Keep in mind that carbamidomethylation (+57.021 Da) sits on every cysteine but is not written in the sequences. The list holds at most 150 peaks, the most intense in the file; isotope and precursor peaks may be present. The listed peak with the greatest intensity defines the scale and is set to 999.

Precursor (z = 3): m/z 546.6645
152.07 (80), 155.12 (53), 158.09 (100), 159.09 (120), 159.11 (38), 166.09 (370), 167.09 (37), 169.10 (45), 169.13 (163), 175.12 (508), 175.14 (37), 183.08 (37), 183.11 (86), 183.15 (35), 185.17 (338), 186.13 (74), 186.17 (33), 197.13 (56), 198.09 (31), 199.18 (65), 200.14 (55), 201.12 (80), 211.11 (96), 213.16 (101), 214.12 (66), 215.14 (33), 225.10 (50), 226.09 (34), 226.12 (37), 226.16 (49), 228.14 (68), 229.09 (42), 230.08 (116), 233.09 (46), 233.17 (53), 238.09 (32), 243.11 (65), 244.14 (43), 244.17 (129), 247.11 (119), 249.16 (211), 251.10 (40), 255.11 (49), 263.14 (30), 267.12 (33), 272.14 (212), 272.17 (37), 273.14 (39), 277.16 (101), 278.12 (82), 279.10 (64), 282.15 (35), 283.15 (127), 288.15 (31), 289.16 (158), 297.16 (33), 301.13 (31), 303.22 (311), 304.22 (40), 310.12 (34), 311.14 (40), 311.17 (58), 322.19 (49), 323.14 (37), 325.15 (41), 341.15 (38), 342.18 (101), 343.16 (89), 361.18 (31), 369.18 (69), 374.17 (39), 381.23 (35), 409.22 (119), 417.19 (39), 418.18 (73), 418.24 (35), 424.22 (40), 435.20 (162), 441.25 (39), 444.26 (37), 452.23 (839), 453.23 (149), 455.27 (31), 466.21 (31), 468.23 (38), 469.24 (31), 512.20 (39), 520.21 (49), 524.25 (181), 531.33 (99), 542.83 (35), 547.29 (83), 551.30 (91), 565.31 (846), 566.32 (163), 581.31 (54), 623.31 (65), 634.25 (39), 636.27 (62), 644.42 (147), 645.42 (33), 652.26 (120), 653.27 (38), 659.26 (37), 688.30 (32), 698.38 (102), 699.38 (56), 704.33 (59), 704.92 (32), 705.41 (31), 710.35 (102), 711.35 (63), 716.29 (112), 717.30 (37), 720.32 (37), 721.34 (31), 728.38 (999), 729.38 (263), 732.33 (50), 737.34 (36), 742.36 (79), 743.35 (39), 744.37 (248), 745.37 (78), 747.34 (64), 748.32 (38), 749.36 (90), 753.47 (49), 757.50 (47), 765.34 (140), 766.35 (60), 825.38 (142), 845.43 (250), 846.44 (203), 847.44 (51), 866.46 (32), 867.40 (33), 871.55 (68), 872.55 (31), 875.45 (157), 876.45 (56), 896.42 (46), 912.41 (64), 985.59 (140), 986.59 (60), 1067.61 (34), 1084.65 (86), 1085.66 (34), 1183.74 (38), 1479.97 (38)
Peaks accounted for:
- y1 +R, 175.12
- y2 +K, 303.22
- y3 +D, 418.24
- y4 +I, 531.33
- y5 +I, 644.42
- y6 +L, 757.50
- y7 +N, 871.55
- y8 +N, 985.59
- y9 +V, 1084.65
- y9++, 542.83
- y10 +V, 1183.74
- b2 +IV, 213.16
- b4 +QN, 455.27
- y1-NH3, 158.09
- y9-NH3, 1067.61
- y12-NH3++, 704.92
- a2, 185.17
- a2 M+1, 186.17
- y2 M+1, 304.22
- y5 M+1, 645.42
- y7 M+1, 872.55
- y8 M+1, 986.59
- y9 M+1, 1085.66
Candidate sequences:
- IVQNVVNNLIIDKR (0.99)
PTMs: none; Formula: C72H128N22O21; Theoretical neutral mass: 1636.9624 Da; Precursor error: +5.6 ppm; Bond coverage: 11 of 13; Termini: one end was not made by the enzyme; Order taken from the database: I1-V2, Q3-N4

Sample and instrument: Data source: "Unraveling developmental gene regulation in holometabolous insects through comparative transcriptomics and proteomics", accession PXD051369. Sample source (organism): Bombyx mori. Sample details: material: whole animal; time: egg, freshly laid (white); stage: egg. Peptides were produced with trypsin as the protease. Recorded with HCD fragmentation (instrument: Orbitrap Exploris 480).